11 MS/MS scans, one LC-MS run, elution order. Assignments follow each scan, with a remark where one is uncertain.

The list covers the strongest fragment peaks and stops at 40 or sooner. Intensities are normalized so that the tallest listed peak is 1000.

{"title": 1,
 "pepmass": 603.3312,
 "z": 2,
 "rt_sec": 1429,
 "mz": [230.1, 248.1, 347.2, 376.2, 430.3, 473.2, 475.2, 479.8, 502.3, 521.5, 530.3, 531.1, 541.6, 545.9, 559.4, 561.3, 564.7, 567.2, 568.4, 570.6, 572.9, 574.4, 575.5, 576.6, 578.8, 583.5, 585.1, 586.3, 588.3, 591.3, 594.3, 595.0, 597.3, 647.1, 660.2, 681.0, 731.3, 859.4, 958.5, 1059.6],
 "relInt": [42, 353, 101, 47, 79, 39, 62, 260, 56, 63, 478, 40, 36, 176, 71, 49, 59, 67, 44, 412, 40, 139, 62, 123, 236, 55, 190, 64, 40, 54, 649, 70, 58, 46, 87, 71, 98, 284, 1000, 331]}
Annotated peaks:
b5: 660.2
y7 or b6: 731.3
prec-H2O++: 594.3
Putative peptide: (tmt)-STGGQAGSRR
Match confidence: 0.55
Runners-up: anything else (confidence 0.45)
Neutral mass: 1204.648 Da

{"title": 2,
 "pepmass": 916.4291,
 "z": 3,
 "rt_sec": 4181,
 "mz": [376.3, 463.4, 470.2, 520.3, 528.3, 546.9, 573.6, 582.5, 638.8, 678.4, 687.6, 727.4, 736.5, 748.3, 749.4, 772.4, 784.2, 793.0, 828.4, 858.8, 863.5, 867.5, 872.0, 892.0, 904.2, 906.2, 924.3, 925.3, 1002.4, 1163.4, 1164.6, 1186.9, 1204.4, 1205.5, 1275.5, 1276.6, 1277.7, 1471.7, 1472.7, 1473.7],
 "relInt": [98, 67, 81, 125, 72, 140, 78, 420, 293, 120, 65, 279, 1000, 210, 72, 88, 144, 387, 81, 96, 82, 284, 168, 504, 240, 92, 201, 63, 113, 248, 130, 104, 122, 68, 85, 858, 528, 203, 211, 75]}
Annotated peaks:
y1 +K(tmt): 376.3
y2 +S: 463.4
y3 +G: 520.3
y5 +PM: 748.3
y7 +SS(ph): 1002.4
y9 +SD: 1204.4
y10 +A: 1275.5
y12 +PV: 1471.7
y12++: 736.5
y13++ +L: 793.0
y14++ +A: 828.4
b7: 924.3
b9++ +PA: 546.9
b10 +A: 1163.4
b10++: 582.5
b11 +L: 1276.6
b13 +PV: 1472.7
b14++ +A: 772.4
b22++: 1186.9
y12-H2O++: 727.4
y13-H2O++: 784.2
y16-H3PO4++: 863.5
b4-H3PO4: 528.3
b12-H2O++: 678.4
y5 iso1: 749.4
b7 iso1: 925.3
y9 iso1: 1205.5
b11 iso1: 1277.7
b13 iso1: 1473.7
Putative peptide: (tmt)-AASS(ph)PSNPAALPVASDSS(ph)PMGSK(tmt)
Match confidence: 0.65
Runners-up: (tmt)-AAS(ph)SPSNPAALPVASDSS(ph)PMGSK(tmt) (confidence 0.15); (tmt)-AASSPS(ph)NPAALPVASDSS(ph)PMGSK(tmt) (confidence 0.10); (tmt)-AASS(ph)PSNPAALPVASDS(ph)SPMGSK(tmt) (confidence 0.05)
Source protein: Retinoic acid-induced protein 1 (RAI1, Q7Z5J4); Neutral mass: 2746.265 Da

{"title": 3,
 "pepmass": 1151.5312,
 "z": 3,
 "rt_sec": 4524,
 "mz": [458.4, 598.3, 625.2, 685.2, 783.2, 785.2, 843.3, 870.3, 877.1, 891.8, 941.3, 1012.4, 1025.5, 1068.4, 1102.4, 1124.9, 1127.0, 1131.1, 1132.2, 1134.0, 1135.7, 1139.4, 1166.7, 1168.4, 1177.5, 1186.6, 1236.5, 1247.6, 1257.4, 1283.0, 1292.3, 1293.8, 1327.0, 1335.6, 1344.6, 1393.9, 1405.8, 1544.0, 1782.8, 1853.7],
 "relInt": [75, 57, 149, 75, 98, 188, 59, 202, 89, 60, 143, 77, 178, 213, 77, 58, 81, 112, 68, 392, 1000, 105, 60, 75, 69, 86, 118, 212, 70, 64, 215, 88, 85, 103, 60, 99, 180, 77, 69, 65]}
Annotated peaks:
y4: 458.4
y5 +S(ph): 625.2
y7 +SA: 783.2
y8 +S: 870.3
y9 +A: 941.3
y10 +A: 1012.4
y12 +SS: 1186.6
y13 +A: 1257.4
y27++: 1293.8
b8: 1068.4
b10 +PA: 1236.5
b16: 1782.8
b16++: 891.8
b17 +A: 1853.7
b21++: 1134.0
b22++ +S: 1177.5
b25++ +SAA: 1292.3
b26++ +S: 1335.6
y6-H3PO4: 598.3
y7-H3PO4: 685.2
y9-H3PO4: 843.3
y24-H2O++: 1135.7
b19-H2O++: 1025.5
b21-H2O++: 1124.9
b24-H2O++: 1247.6
b25-H2O++: 1283.0
b28-H2O++: 1405.8
b26-H2O++ or b26-NH3++: 1327.0
Putative peptide: (tmt)-TS(ph)PVTASDPAGPSYAAATLQASSAASSAS(ph)PVSR
Match confidence: 0.35
Runners-up: (tmt)-T(ph)SPVTASDPAGPSYAAATLQASSAASSAS(ph)PVSR (confidence 0.20); (tmt)-TSPVTAS(ph)DPAGPSYAAATLQASSAASSAS(ph)PVSR (confidence 0.05); anything else (confidence 0.40)
Neutral mass: 3451.572 Da

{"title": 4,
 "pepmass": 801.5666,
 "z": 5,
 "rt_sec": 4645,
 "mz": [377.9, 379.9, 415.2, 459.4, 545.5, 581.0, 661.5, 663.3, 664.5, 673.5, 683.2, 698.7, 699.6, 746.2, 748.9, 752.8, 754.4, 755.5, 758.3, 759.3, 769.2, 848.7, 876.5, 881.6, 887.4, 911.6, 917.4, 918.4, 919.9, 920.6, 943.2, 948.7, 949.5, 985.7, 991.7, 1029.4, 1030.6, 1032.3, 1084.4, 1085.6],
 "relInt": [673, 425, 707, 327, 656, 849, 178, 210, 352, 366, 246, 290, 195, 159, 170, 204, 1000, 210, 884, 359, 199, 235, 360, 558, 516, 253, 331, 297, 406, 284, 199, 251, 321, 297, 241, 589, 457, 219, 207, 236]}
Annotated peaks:
y5: 661.5
y6 +P: 758.3
y6++: 379.9
y11++: 663.3
y12++ +A: 698.7
y16++: 876.5
y17++ +S: 919.9
y18++ +M: 985.7
y19++ +S: 1029.4
y20++ +L: 1085.6
b2 +(tmt)-GQ: 415.2
b5 +PGN: 683.2
b6 +A: 754.4
b7 +Y: 917.4
b8 +D: 1032.3
b6 iso1: 755.5
y6 iso1: 759.3
Putative peptide: (tmt)-GQPGNAYDGAGQPSAAYLSMSQGAVANANST(ph)PPPYER
Match confidence: 0.55
Runners-up: (tmt)-GQPGNAYDGAGQPSAAYLSMSQGAVANANS(ph)TPPPYER (confidence 0.30); anything else (confidence 0.15)
Source protein: RNA-binding protein 14 (RBM14, Q96PK6); Neutral mass: 4002.797 Da

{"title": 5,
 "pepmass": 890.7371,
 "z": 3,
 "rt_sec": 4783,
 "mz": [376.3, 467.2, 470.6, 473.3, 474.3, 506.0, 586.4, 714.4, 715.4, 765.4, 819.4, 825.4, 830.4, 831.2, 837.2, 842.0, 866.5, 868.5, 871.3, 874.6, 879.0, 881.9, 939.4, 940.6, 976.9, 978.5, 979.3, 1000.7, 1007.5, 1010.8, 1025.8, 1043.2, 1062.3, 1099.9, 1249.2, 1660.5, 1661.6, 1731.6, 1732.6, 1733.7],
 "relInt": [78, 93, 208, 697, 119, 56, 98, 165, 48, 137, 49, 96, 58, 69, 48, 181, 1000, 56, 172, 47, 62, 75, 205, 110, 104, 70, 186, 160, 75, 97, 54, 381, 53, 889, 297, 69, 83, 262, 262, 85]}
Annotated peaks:
y1 +K(tmt): 376.3
y2 +P: 473.3
y3 +I: 586.4
y5 +GA: 714.4
y8 +PGA: 939.4
y8++: 470.6
y9 +A: 1010.8
y9++: 506.0
y15++: 940.6
b10++: 765.4
b11 +M: 1660.5
b12 +A: 1731.6
b12++: 866.5
b15++ +PGA: 979.3
b16++ +G: 1007.5
b17++ +A: 1043.2
b18++ +I: 1099.9
y7-NH3: 825.4
y2 iso1: 474.3
y5 iso1: 715.4
b12 iso1: 1732.6
Putative peptide: (tmt)-DNDSESDY(ph)M(ox)FMAPGAGAIPK(tmt)
Match confidence: 0.55
Runners-up: (tmt)-DNDSES(ph)DYM(ox)FMAPGAGAIPK(tmt) (confidence 0.15); (tmt)-DNDS(ph)ESDYM(ox)FMAPGAGAIPK(tmt) (confidence 0.15); anything else (confidence 0.15)
Source protein: Insulin receptor substrate 4 (IRS4, O14654); Neutral mass: 2669.189 Da

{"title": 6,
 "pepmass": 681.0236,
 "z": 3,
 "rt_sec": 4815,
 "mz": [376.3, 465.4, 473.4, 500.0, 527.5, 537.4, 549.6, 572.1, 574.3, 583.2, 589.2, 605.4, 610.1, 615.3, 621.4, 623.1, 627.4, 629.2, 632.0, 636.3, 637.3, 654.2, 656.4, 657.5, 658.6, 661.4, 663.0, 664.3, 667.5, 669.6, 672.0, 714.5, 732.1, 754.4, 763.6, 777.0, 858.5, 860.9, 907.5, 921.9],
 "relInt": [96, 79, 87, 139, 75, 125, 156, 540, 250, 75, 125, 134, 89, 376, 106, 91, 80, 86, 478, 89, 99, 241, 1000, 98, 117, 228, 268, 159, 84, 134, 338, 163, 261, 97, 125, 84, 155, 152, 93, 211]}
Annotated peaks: -
Putative peptide: unassigned
Neutral mass: 2040.049 Da

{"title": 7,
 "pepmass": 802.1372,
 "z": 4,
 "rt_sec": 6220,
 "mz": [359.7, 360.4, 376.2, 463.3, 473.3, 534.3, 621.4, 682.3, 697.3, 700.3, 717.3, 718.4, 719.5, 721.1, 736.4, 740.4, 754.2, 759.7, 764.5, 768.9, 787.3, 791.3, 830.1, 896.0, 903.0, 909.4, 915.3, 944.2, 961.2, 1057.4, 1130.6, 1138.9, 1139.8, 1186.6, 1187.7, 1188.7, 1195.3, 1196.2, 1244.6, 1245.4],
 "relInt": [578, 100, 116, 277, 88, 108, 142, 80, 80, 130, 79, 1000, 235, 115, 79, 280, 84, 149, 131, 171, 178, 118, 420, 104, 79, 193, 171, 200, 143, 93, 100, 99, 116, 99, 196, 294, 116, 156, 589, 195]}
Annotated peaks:
y1 +K(tmt): 376.2
y2 +S: 463.3
y3 +A: 534.3
y4 +S: 621.4
y5 +P: 718.4
y5++: 359.7
b5: 787.3
b11++: 740.4
b20++: 1244.6
y5-H2O: 700.3
b8-H3PO4: 1057.4
b19-H3PO4++: 1138.9
y5 iso1: 719.5
Putative peptide: (tmt)-LEDAESS(ph)NPNLQS(ph)LLSTDALPSASK(tmt)
Match confidence: 0.25
Runners-up: (tmt)-LEDAES(ph)SNPNLQS(ph)LLSTDALPSASK(tmt) (confidence 0.15); (tmt)-LEDAESSNPNLQSLLS(ph)T(ph)DALPSASK(tmt) (confidence 0.10); (tmt)-LEDAESS(ph)NPNLQSLLS(ph)TDALPSASK(tmt) (confidence 0.10); anything else (confidence 0.40)
Neutral mass: 3204.520 Da

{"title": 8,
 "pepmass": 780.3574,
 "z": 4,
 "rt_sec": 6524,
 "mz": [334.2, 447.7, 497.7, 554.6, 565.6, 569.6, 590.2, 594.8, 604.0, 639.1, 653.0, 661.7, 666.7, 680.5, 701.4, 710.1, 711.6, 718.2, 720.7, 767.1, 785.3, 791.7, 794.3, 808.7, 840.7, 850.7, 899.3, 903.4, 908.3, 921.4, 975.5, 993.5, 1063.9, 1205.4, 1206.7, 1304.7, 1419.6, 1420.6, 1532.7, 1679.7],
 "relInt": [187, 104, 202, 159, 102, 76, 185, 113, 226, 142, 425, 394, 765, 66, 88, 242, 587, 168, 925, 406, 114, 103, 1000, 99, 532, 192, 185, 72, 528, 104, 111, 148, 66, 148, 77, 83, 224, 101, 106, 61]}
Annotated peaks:
y5: 569.6
y6++ +P: 334.2
y9 +PTE: 993.5
y9++: 497.7
y13++: 720.7
y14++ +F: 794.3
y15++ +I: 850.7
y16++ +D: 908.3
b4: 680.5
b8: 1205.4
b9 +V: 1304.7
b9++: 653.0
b10 +D: 1419.6
b11 +I: 1532.7
b11++: 767.1
b12 +F: 1679.7
b12++: 840.7
b16++: 1063.9
y9-H2O: 975.5
b9-H3PO4: 1206.7
b12-H3PO4++: 791.7
y14-H2O++ or y14-NH3++: 785.3
y16-H2O++ or y16-NH3++: 899.3
b10 iso1: 1420.6
Putative peptide: (tmt)-TSFDQDS(ph)DVDIFPSDFPTEPPSLPR
Match confidence: 0.75
Runners-up: (tmt)-TS(ph)FDQDSDVDIFPSDFPTEPPSLPR (confidence 0.10)
Source protein: DNA topoisomerase 2-beta (TOP2B, Q02880); Neutral mass: 3117.400 Da

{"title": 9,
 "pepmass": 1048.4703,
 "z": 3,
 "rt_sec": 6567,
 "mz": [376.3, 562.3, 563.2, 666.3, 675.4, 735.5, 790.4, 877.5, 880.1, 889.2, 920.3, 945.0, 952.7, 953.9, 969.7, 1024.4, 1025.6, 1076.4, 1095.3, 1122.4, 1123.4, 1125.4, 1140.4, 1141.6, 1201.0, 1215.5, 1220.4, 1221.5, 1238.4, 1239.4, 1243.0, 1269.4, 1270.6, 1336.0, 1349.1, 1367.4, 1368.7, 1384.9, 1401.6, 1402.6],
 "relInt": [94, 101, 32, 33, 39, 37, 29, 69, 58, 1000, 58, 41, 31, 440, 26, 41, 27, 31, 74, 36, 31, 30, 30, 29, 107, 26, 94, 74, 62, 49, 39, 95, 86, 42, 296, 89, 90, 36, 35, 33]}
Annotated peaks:
y1 +K(tmt): 376.3
y2 +W: 562.3
y3 +L: 675.4
y4 +D: 790.4
y5 +S: 877.5
y10++: 735.5
y13++ +PPL: 889.2
y14++ +E: 953.9
y17++ +PSV: 1095.3
y21++: 1349.1
b10: 1238.4
b11 +E: 1367.4
b10-H3PO4: 1140.4
b10-H2O: 1220.4
b11-H3PO4: 1269.4
b23-H3PO4++: 1336.0
b10-H2O iso1: 1221.5
b10 iso1: 1239.4
b11-H3PO4 iso1: 1270.6
Putative peptide: (ac)-M(ox)EEPQS(ph)DPSVEPPLSQETFSDLWK(tmt)
Match confidence: 0.90
Runners-up: (ac)-M(ox)EEPQSDPS(ph)VEPPLSQETFSDLWK(tmt) (confidence 0.10)
Source protein: Cellular tumor antigen p53 (TP53, P04637); Neutral mass: 3142.389 Da

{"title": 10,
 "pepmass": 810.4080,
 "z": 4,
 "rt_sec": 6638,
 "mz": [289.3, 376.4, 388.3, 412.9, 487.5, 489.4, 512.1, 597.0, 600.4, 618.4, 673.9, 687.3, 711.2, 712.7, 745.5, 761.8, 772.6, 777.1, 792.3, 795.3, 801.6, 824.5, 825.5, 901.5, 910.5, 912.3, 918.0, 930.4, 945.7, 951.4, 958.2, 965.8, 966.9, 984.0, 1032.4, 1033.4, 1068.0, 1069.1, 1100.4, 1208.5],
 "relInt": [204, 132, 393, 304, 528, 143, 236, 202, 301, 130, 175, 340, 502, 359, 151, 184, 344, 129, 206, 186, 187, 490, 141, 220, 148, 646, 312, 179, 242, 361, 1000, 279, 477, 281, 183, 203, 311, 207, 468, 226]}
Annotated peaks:
y2 +NR: 289.3
y3 +V: 388.3
y4 +V: 487.5
y5 +L: 600.4
y6 +S: 687.3
y8 +NE: 930.4
y18++: 965.8
y20++ +ST(ph): 1100.4
y22++ +SE: 1208.5
b6: 824.5
b15++: 910.5
b16++ +I: 966.9
b17++ +M: 1032.4
b18++ +A: 1068.0
b15-H2O++: 901.5
b16-H2O++: 958.2
Putative peptide: (tmt)-IDGPVISEST(ph)PIAETIMASSNESLVVNR
Match confidence: 0.45
Runners-up: (tmt)-IDGPVISES(ph)TPIAETIMASSNESLVVNR (confidence 0.25); (tmt)-IDGPVIS(ph)ESTPIAETIMASSNESLVVNR (confidence 0.20)
Source protein: Lamina-associated polypeptide 2, isoforms beta/gamma (TMPO, P42167); Neutral mass: 3237.603 Da

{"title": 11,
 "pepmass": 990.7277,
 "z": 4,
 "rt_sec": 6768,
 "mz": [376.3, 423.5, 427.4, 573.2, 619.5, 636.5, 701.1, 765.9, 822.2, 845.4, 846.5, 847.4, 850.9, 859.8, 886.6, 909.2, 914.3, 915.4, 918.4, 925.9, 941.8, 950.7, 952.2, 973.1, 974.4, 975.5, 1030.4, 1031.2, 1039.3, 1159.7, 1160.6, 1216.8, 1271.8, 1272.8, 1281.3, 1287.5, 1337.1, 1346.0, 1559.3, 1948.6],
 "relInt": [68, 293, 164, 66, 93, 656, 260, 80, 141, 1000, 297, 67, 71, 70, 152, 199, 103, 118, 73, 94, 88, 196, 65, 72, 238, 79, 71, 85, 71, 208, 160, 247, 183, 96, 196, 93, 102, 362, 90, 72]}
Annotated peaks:
y1 +K(tmt): 376.3
y3 +NE: 619.5
y5 +PE: 845.4
y5++: 423.5
y9++: 636.5
y10++ +E: 701.1
y11++ +E: 765.9
y12++ +I: 822.2
y14++ +QE: 950.7
b3 +(tmt)-ETI: 573.2
b6 +NNL: 914.3
b16++: 1031.2
b18++ +QE: 1159.7
b10-NH3: 1287.5
b15-H3PO4++: 925.9
y13++ or a6: 886.6
y6 or b15++: 974.4
y9 or b20-H2O++: 1271.8
y5 iso1: 846.5
Putative peptide: (tmt)-ETINNLDTSSS(ph)DFTILQEIEEPSLEPENEK(tmt)
Match confidence: 0.25
Runners-up: (tmt)-ETINNLDTS(ph)SSDFTILQEIEEPSLEPENEK(tmt) (confidence 0.20); (tmt)-ETINNLDTSS(ph)SDFTILQEIEEPSLEPENEK(tmt) (confidence 0.20); (tmt)-ETINNLDT(ph)SSSDFTILQEIEEPSLEPENEK(tmt) (confidence 0.15); anything else (confidence 0.20)
Neutral mass: 3958.882 Da

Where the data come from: Species: Homo sapiens. The study examines how short (3 h) amino acid withdrawal remodels the phosphoproteome of cytosolic and nuclear fractions of HEK293T cells. Fractionated samples from fed and starved cells were combined by TMT labelling, enriched for phosphopeptides and split into high-pH fractions. Experimental condition: strain: HEK293T; material: cells; extract: phosphopeptide enrichment (Fe-NTA); fraction: 5. The proteins had been digested by trypsin. MS/MS on Orbitrap Fusion Lumos, fragmentation by CID. Fragment tolerance: 0.5 m/z.